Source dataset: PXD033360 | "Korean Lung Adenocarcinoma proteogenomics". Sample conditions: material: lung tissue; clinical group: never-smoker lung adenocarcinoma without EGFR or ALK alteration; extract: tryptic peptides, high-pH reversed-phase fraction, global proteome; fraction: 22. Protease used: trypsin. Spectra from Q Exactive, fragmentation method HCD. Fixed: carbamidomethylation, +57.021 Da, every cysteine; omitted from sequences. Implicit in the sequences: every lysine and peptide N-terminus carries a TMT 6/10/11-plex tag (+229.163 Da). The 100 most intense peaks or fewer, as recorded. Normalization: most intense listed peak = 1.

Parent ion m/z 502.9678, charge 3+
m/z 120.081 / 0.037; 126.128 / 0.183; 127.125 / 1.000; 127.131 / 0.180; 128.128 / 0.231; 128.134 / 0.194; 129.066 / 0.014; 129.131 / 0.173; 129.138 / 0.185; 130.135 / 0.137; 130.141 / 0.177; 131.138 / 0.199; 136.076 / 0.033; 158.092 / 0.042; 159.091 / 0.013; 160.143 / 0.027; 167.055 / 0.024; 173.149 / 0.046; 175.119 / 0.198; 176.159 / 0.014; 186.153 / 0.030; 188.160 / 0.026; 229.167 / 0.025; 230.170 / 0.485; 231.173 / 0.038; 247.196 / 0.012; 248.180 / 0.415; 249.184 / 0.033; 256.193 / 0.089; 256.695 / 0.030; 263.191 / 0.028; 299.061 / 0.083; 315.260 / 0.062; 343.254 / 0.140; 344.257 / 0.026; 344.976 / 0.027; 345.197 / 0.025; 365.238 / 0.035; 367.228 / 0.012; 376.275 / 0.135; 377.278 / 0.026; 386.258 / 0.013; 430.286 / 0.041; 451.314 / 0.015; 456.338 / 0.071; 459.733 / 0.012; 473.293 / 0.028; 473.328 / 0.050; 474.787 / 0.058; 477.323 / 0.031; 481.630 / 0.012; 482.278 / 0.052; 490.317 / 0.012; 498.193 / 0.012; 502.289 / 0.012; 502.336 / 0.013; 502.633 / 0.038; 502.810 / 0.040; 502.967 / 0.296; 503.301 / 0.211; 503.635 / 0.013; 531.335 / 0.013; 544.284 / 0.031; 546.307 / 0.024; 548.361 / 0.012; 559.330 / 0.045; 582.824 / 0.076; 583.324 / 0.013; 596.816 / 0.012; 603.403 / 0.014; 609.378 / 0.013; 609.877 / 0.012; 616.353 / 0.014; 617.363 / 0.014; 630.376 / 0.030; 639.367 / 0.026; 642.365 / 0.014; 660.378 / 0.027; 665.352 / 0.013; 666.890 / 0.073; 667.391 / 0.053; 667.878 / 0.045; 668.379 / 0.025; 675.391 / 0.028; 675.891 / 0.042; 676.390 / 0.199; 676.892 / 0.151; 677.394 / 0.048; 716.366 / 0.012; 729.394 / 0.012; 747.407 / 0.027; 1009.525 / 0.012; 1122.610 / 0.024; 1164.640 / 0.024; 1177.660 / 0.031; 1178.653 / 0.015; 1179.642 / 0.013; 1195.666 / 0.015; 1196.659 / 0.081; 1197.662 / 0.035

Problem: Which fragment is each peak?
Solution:
- reporter, 126.13
- reporter, 127.13
- reporter, 127.13
- reporter, 128.13
- reporter, 128.13
- reporter, 129.13
- reporter, 129.14
- reporter, 130.14
- reporter, 130.14
- reporter, 131.14
- y1-NH3, 158.09
- y1, 175.12
- whole tag, 230.17
- whole tag 13C, 231.17
- a1, 315.26
- b1, 343.25
- b1 13C, 344.26
- b2, 430.29
- y6^2, 474.79
- precursor^3, 502.97
- precursor^3 13C, 503.30
- precursor^3 13C2, 503.64
- a3, 531.34
- b3, 559.33
- y8^2, 582.82
- y8^2 13C, 583.32
- b7^2, 609.38
- b7^2 13C, 609.88
- y3-NH3, 630.38
- b4-H2O, 642.37
- b4, 660.38
- b8^2, 666.89
- b8^2 13C, 667.39
- b5-H2O, 729.39
- b5, 747.41
- y8, 1164.64

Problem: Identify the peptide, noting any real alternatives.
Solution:
1. LSETSIKDR [very high]

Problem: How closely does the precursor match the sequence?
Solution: The error is -0.2 ppm, given a calculated m/z of 502.9679.

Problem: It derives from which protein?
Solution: LIM domain and actin-binding protein 1 (LIMA1, Q9UHB6), residues 262 to 270.

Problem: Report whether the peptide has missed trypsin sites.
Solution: 1 missed, following K7.